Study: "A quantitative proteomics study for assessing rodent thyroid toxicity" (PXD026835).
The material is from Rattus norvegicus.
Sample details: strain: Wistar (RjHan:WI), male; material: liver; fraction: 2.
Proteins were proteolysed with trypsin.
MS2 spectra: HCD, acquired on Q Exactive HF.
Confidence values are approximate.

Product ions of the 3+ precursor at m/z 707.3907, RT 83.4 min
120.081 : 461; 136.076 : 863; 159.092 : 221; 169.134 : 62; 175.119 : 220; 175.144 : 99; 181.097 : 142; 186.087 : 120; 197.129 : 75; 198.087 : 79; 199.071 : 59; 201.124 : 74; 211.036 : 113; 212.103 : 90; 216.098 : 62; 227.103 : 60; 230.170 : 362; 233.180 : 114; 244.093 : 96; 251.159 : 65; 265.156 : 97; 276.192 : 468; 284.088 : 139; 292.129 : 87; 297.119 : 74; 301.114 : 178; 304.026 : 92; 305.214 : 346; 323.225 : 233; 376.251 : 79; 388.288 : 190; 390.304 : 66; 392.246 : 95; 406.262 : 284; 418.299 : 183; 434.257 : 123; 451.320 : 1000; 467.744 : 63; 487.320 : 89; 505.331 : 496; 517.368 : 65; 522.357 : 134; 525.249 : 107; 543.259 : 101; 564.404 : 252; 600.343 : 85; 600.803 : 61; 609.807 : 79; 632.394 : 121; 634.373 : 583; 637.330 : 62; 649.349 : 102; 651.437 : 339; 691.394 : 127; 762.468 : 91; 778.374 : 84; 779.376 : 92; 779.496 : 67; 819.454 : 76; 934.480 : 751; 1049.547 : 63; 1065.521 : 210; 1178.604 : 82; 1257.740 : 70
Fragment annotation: 451.320 is y1 +K[+304.2071], 564.404 is y2 +L, 651.437 is y3 +S, 779.496 is y4 +Q, 406.262 is b1 +[+304.2071]-T, 505.331 is b2 +V, 634.373 is b3 +E, 691.394 is b4 +G, 819.454 is b5 +Q, 934.480 is b6 +D, 1065.521 is b7 +M, 1178.604 is b8 +L, 762.468 is y4-NH3, 487.320 is b2-H2O, 186.087 is internal-GQ, 198.087 is internal-QS-H2O, 201.124 is internal-SL, 216.098 is internal-QS, 244.093 is internal-QD, 292.129 is internal-YQ, 301.114 is internal-GQD, 136.076 is Y immonium, 305.214 is cleaved tag
First choice: [+304.2071]-TVEGQDMLYQSLK[+304.2071] - secure
Calculated monoisotopic mass: 2119.1480 Da
Cleavages seen: 12 of 12
Protein match: AP-1 complex subunit beta-1 (Ap1b1, P52303)
Location: 892-904
Order not shown by the fragments: none